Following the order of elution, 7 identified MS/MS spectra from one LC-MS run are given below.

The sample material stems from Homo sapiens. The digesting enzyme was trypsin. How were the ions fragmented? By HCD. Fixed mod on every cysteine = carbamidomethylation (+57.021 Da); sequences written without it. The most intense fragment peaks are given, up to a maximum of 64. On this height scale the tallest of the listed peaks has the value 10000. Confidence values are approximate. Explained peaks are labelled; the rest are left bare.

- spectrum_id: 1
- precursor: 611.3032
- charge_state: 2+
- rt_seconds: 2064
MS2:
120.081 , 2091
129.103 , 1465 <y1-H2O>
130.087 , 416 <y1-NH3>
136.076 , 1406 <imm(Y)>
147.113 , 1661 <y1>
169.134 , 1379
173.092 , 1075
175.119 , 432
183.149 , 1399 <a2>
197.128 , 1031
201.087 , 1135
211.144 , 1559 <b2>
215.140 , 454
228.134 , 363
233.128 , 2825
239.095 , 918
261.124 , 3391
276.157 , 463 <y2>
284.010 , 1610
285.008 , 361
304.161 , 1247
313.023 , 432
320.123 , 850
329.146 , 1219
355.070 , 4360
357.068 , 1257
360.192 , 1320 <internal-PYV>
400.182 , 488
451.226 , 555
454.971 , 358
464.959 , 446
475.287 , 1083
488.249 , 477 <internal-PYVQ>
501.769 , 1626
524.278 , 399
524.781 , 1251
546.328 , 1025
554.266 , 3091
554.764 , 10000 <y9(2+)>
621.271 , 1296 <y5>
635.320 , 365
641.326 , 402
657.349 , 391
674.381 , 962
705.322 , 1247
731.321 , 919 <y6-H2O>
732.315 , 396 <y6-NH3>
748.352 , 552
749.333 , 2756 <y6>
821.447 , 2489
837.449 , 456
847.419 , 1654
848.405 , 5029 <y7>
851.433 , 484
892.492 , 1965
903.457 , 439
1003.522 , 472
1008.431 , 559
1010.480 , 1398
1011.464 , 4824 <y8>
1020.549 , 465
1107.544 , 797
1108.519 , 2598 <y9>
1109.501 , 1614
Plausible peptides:
* IPYVQSEEQ[Deamidated]K - confident, 99%
Modified residues: deamidation on Q9
Mass error: -0.5 ppm

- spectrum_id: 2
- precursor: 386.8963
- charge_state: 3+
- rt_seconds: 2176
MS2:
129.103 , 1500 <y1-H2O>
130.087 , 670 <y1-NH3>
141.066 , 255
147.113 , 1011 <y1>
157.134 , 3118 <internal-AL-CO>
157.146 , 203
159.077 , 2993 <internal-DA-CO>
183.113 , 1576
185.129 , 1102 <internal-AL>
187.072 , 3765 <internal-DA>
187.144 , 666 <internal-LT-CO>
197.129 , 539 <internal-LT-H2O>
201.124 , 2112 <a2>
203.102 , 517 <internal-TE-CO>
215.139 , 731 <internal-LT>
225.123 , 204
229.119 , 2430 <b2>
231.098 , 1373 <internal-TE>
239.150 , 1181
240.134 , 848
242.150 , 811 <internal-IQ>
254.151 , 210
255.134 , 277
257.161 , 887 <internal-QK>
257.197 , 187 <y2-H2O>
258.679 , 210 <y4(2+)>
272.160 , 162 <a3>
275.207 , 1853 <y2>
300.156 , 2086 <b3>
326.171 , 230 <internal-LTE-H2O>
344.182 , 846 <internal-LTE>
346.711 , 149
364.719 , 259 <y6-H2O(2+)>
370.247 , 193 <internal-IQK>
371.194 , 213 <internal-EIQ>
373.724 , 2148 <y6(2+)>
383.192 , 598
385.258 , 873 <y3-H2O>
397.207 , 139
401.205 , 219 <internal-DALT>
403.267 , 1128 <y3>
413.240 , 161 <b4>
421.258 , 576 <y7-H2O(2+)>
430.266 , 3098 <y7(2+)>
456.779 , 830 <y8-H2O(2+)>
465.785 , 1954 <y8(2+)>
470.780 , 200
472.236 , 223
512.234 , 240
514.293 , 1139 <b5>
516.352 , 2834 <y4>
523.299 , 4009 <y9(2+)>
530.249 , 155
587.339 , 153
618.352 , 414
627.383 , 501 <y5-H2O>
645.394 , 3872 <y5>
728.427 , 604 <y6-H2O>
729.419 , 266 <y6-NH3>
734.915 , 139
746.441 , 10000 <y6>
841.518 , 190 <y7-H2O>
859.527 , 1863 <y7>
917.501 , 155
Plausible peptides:
* IDALTEIQKK - confident, 99%
Modified residues: none
Mass error: +1.3 ppm

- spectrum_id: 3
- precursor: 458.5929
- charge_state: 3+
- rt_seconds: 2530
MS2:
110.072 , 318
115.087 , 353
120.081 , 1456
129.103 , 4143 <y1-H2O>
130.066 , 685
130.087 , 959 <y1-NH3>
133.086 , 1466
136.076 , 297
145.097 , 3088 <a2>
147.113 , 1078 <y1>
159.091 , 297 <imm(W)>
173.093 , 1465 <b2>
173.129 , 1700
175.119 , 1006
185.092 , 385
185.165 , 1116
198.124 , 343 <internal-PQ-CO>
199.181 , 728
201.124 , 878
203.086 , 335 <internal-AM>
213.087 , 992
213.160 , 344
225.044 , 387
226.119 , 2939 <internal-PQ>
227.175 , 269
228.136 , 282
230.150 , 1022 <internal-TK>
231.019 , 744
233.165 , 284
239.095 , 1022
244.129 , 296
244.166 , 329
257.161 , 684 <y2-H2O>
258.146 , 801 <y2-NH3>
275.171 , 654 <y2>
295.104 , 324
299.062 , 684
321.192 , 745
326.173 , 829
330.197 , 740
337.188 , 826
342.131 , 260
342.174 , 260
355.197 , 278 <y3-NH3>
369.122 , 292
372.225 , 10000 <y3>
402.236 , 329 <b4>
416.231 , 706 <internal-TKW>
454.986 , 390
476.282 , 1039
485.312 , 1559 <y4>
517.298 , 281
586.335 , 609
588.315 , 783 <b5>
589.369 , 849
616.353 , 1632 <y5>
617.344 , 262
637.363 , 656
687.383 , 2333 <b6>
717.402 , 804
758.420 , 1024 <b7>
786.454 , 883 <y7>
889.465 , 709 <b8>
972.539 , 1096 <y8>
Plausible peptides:
* TATKWVAMIPQK - confident, 99%
Modified residues: none
Mass error: +2.3 ppm

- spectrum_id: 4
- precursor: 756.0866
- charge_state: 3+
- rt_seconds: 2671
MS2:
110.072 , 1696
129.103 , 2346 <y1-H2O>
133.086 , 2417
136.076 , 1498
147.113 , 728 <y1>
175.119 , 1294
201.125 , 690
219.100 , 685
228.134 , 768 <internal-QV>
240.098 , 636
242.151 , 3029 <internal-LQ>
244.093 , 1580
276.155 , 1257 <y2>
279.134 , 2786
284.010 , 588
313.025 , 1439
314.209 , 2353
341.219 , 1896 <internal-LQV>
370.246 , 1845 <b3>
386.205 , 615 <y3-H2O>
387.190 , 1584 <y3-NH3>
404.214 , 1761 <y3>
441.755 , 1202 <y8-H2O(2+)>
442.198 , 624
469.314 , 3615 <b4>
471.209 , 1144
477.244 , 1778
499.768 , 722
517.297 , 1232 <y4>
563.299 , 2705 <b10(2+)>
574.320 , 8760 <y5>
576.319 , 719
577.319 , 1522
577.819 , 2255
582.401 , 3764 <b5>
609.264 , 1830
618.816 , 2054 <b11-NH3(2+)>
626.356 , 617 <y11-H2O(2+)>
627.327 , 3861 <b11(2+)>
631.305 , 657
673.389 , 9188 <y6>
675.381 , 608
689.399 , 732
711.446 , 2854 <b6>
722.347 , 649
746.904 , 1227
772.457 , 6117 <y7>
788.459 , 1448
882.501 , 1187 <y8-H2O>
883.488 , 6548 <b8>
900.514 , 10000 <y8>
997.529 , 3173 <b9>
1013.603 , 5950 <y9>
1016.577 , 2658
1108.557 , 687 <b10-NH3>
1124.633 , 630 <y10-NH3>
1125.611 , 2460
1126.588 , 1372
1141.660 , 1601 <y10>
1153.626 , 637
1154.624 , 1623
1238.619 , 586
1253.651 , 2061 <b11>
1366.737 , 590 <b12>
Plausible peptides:
* KLQVLEDGNQQIQVVGLQEK - confident, 99%
Modified residues: none
Mass error: +2.3 ppm

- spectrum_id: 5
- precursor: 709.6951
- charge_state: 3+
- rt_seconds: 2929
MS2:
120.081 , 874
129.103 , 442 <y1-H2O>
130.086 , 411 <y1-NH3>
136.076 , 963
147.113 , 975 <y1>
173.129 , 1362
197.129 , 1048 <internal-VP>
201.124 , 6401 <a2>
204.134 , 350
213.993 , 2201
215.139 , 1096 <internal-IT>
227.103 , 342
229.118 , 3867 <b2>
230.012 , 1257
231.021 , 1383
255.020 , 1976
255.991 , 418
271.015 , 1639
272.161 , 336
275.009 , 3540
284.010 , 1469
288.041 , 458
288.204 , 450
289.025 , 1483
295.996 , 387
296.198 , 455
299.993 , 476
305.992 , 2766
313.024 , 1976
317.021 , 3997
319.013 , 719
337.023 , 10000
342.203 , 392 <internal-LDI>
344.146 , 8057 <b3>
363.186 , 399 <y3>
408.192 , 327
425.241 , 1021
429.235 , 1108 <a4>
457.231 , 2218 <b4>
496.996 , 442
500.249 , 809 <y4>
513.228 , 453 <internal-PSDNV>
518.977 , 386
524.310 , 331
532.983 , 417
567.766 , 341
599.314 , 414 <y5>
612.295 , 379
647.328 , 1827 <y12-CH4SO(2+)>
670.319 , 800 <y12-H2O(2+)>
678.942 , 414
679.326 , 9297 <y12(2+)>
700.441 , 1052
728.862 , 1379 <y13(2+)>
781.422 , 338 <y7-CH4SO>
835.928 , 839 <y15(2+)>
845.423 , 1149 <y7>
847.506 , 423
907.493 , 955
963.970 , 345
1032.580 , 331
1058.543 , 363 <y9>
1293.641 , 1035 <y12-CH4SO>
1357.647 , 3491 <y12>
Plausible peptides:
* DLDIITVPSDNVVM[Oxidation]VHESK - confident, 99%
Modified residues: oxidation on M14
Mass error: +3.3 ppm

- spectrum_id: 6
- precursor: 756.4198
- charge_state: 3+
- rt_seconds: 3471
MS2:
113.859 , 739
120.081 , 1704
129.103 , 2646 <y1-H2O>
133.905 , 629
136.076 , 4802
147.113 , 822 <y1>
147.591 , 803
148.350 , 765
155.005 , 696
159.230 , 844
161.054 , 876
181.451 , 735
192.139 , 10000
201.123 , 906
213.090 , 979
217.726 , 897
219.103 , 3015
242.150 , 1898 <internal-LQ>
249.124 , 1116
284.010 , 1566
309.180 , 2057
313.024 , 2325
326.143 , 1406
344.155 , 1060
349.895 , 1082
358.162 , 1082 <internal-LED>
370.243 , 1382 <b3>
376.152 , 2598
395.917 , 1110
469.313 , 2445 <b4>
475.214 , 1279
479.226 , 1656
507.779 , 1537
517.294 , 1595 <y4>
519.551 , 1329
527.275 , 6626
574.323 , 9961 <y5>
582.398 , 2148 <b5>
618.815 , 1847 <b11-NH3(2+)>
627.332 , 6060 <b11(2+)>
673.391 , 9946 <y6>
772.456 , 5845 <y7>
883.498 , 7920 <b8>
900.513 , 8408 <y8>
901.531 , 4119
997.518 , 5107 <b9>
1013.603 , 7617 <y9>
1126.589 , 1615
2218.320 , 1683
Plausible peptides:
* KLQVLEDGNQQIQVVGLQEK at M+1 - probable, 90%
Modified residues: none

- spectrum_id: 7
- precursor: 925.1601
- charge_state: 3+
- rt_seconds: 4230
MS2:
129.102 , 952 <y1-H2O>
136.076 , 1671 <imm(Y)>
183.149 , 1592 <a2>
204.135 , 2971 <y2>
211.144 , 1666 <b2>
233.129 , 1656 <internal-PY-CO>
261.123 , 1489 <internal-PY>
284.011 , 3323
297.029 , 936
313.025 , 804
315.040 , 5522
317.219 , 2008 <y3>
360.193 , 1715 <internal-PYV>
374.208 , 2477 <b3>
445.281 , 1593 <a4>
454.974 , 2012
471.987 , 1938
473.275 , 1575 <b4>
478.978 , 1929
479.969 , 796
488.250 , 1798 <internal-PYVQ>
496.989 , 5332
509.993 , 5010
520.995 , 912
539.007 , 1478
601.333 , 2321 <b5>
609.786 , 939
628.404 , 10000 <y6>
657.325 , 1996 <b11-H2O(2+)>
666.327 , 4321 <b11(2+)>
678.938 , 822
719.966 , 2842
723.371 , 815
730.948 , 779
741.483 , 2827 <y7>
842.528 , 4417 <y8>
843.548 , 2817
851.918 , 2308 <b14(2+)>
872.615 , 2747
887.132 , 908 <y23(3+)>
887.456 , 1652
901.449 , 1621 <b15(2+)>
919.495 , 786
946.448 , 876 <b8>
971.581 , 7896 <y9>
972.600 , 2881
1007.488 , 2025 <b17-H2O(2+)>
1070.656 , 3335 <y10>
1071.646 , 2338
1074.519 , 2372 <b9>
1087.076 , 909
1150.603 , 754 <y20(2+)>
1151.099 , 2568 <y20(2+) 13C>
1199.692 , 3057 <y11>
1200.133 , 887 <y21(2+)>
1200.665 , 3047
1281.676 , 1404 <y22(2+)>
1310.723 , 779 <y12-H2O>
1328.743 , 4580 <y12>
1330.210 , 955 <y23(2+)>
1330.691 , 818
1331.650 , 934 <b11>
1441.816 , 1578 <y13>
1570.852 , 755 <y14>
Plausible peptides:
* IPYVQSEEQKEIEEVETLPTLLGK at M+1 - probable, 90%
Modified residues: none